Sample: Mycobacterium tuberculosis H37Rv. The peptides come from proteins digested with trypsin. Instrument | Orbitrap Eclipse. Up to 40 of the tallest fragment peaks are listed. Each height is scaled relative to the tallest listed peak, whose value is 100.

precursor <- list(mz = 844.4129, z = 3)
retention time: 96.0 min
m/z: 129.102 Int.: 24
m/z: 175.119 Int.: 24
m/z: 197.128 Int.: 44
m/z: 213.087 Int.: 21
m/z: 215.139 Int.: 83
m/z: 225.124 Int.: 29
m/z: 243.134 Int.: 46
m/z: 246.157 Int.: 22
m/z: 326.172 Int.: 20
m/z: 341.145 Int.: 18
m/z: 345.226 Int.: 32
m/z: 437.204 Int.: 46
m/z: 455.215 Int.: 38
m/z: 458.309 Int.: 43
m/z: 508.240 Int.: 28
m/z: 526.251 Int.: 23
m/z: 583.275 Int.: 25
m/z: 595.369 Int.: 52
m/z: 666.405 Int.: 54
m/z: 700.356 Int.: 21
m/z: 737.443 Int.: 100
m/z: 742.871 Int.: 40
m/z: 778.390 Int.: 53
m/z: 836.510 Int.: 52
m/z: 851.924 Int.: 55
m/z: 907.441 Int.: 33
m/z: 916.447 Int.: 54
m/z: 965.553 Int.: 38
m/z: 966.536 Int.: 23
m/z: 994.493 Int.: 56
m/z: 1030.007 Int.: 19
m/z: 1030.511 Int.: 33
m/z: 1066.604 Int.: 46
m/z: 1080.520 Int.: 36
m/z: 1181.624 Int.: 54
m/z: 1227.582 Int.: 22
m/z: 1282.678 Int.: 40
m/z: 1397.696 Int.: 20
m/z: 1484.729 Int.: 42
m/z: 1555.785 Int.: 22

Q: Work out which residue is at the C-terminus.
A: That is arginine (R).

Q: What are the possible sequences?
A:
1. ELETAGVEFASDTDTEVAAHLVAR (near certain, 99%)

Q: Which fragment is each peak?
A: y7 = 737.443; a2 = 215.139; y19^2 = 994.493; y16^2 = 851.924; y17^2 = 916.447; y11 = 1181.624; y6 = 666.405; y15^2 = 778.390; y8 = 836.510; y5 = 595.369; b2 = 243.134; y10 = 1066.604; y4 = 458.309; y14 = 1484.729; y12 = 1282.678; y14^2 = 742.871; y9 = 965.553; b4-H2O = 455.215; y20^2 13C = 1030.511; y17-H2O^2 = 907.441; y3 = 345.226; b2-H2O = 225.124; b6-H2O = 583.275; y1 = 175.119; b5-H2O = 526.251; y2 = 246.157; y15 = 1555.785; b7 = 700.356; y13 = 1397.696; y20^2 = 1030.007

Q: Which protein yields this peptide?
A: Glutamine--fructose-6-phosphate aminotransferase [isomerizing] (glmS, P9WN49), residues 115 to 138.

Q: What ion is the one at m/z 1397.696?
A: m/z 1397.696: y13, the last 13 residues (DTDTEVAAHLVAR), charge 1+.

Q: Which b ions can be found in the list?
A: b2 and b7.